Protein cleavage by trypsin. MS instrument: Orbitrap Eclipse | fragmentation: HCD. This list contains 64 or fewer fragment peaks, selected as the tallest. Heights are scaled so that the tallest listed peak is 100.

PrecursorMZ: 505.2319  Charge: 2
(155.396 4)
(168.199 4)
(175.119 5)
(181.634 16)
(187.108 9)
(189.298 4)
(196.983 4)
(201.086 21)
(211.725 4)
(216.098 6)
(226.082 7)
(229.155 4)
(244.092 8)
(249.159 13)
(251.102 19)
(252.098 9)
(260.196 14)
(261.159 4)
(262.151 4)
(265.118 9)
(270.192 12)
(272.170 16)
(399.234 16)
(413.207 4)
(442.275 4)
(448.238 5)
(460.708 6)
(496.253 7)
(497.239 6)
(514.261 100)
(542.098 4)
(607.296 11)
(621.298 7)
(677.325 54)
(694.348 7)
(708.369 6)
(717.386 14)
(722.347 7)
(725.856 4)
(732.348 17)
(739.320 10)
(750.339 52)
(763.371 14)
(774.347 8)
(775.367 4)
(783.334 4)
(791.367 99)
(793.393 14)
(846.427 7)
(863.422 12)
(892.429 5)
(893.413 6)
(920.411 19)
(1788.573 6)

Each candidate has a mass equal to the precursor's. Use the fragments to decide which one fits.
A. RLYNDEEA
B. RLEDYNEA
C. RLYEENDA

(B)
The b and y ion matches total 4 for A, 7 for B and 3 for C.

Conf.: 99%
Annotated peaks:
  514.261 b4
  791.367 b6
  677.325 b5
  201.086 y2-18
  920.411 b7
  399.234 b3
  763.371 a6
  270.192 b2
  244.092 int NE
  774.347 b6-17
  496.253 b4-18
  226.082 int NE-18
  216.098 int NE-28
  497.239 b4-17
  460.708 b7^2+